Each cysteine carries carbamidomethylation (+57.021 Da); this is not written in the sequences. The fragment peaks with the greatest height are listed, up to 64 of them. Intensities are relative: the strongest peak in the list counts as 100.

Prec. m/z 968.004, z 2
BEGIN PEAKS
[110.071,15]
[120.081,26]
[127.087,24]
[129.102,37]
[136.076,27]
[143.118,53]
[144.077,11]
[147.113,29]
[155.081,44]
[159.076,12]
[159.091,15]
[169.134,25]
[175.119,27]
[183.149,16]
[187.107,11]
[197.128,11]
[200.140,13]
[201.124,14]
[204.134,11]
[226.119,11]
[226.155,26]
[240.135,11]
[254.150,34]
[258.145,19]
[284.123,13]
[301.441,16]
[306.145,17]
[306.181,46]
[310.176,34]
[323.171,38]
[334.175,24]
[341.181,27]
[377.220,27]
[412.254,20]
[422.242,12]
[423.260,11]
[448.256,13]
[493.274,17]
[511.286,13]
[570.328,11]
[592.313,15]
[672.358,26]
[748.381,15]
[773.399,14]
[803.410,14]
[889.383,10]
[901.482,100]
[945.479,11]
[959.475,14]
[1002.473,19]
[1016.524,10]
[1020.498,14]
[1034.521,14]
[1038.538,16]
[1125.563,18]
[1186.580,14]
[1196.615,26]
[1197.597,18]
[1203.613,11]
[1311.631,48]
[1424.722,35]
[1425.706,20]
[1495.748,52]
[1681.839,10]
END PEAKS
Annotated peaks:
mz,ion
147.113,y1
310.176,y2
423.260,y3
570.328,y4
901.482,y7
1038.538,y8
1125.563,y9
1196.615,y10
1311.631,y11
1424.722,y12
1495.748,y13
748.381,y13^2
1681.839,y15
155.081,b2
254.150,b3
341.181,b4
511.286,b6
1034.521,b11
129.102,y1-18
323.171,b4-18
422.242,b5-18
493.274,b6-18
1016.524,b11-18
127.087,a2
226.155,a3
159.076,int AS
169.134,int PV-28
187.107,int VS
197.128,int PV
240.135,int SVA-18
258.145,int SVA
592.313,int PSFFL
110.071,imm H
120.081,imm F
136.076,imm Y
Candidate: GPVSVAIDASHPSFFLYK (almost certain)
Mods: none
Elemental formula: C92H135N21O25
Monoisotopic mass: 1933.9938 Da
Bonds covered: 14 of 17
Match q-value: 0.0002

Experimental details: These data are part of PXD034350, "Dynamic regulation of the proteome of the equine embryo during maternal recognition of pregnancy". Material from Equus caballus was analysed. Embryo samples concentrated on 10K Amicon filters, short SDS-PAGE, in-gel reduction, alkylation, LysC and trypsin digestion; nano-LC on a 50 cm C18 EasySpray column coupled to a Q Exactive HF-X, data-dependent acquisition, MaxQuant analysis. The sample: material: embryo (conceptus). For digestion, trypsin was used. Fragmentation | HCD.